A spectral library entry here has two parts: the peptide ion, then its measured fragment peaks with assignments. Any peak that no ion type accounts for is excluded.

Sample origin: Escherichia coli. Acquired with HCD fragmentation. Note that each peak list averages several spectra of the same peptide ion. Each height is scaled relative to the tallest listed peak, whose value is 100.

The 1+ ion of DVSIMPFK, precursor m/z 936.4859
70.066 19 immonium P
72.081 7 immonium V
84.081 5 immonium K-NH3
86.097 32 immonium L/I
104.053 4 immonium M
120.081 4 immonium F
129.102 11 y1-H2O
147.113 24 y1
173.128 3 int SI-CO
187.108 4 a2
201.123 5 int SI
215.102 13 b2
294.181 14 y2
302.134 24 b3
373.224 4 y3-H2O
376.168 3 int MPF
387.223 3 a4
391.233 100 y3
397.208 41 b4-H2O
415.217 11 b4
504.261 2 y4-H2O
522.273 26 y4
546.259 2 b5
Conf.: 0.99

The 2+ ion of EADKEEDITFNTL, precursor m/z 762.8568
120.081 100 immonium F
132.102 11 y1
173.092 9 a2
183.077 6 b2-H2O
188.103 19 int NT-CO
198.088 8 int NT-H2O
215.139 32 y2-H2O
216.098 56 int NT
221.129 25 int TF-CO
233.150 49 y2
244.129 10 int DK
249.124 21 int TF
262.119 27 int FN
329.182 46 y3-H2O
330.166 36 y3-NH3
347.193 11 y3
426.199 6 b4-H2O
444.209 7 b4
464.215 9 int TFNT
476.251 11 y4-H2O
477.234 8 y4-NH3
507.225 10 b9-H2O^2
555.241 14 b5-H2O
573.252 12 b5
577.299 9 y5-H2O
578.283 8 y5-NH3
684.283 13 b6-H2O
702.294 15 b6
799.311 23 b7-H2O
817.322 25 b7
902.411 6 a8
912.396 18 b8-H2O
930.407 26 b8
1013.444 29 b9-H2O
1031.454 25 b9
1160.511 10 b10-H2O
1178.523 12 b10
1292.563 7 b11
Conf.: 0.99

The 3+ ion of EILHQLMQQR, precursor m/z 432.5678
101.071 23 immonium Q
102.055 16 a1
104.053 70 immonium M
110.072 81 immonium H
112.087 8 immonium R-NH3
158.092 17 y1-NH3
175.119 79 y1
215.139 37 a2
223.156 20 int LH-CO
225.123 9 b2-H2O
251.150 48 int LH
266.125 22 int HQ
286.151 16 y2-NH3
303.178 36 y2
413.225 16 y3-H2O
414.209 39 y3-NH3
470.743 27 y7^2
475.266 39 b4-H2O
545.250 11 y4-NH3
562.277 58 y4
603.325 100 b5-H2O
675.361 22 y5
716.409 41 b6-H2O
786.393 11 y6-NH3
803.419 37 y6
Conf.: 0.99